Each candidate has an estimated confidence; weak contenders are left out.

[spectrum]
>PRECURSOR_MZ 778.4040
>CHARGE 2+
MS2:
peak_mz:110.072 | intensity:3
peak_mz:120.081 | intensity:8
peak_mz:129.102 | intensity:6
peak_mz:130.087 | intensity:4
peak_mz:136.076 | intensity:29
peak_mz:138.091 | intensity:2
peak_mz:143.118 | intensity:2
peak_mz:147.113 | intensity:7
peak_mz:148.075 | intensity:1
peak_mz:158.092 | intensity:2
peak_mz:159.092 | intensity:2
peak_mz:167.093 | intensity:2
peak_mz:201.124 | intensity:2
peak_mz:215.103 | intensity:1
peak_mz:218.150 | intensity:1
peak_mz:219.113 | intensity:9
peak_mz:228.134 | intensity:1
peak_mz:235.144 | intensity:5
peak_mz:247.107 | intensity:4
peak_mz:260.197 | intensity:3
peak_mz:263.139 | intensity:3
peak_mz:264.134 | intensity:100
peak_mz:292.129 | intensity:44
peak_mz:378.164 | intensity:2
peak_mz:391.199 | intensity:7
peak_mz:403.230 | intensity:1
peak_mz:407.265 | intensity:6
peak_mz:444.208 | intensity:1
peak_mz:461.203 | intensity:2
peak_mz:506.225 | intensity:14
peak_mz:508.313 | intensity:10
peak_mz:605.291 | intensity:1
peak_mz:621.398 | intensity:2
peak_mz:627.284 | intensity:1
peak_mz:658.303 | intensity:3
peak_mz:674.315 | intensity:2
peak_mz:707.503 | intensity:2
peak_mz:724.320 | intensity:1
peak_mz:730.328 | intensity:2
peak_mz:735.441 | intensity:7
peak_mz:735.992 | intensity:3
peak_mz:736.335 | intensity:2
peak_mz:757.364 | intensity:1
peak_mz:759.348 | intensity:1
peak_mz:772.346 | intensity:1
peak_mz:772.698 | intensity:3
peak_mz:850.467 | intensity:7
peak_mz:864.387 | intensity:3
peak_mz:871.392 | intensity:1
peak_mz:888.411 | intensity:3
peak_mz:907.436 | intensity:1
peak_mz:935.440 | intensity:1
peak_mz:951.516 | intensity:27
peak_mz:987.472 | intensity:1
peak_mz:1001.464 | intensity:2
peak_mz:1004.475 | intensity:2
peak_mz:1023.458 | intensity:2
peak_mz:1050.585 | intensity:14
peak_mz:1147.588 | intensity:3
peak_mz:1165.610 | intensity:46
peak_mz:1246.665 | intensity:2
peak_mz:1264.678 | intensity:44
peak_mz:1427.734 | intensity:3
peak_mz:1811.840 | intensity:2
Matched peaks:
264.134,a2
1165.610,y10
292.129,b2
1264.678,y11
136.076,Imm-Y
951.516,y8
506.225,b4
1050.585,y9
508.313,y4
120.081,Imm-F
850.467,y7
147.113,y1
735.441,y6
391.199,b3
129.102,y1-H2O
407.265,y3
235.144,int(YV-CO)
130.087,y1-NH3
260.197,y2
1427.734,y12
263.139,int(YV)
1246.665,y11-H2O
378.164,int(YVD)
621.398,y5
201.124,int(VT)
444.208,int(TDNL)
228.134,int(NL)
215.103,int(VD)
605.291,b5
Sequence: [Carbamidomethyl]-AYVDVTDNLTFLK
Match confidence: 0.75
Precursor neutral mass: 1554.793 Da

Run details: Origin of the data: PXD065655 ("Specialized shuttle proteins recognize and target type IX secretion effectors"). The origin of the sample is Flavobacterium johnsoniae. The sample: strain: CJ1827 (streptomycin-resistant derivative of ATCC 17061); material: cell lysate; medium: Casitone Yeast Extract (CYE); extract: anti-GFP co-immunoprecipitation after DSSO cross-linking. Proteins were digested with trypsin. Instrument: Q Exactive Plus. Processing: isotope clusters collapsed and converted to charge 1; other peaks left as measured.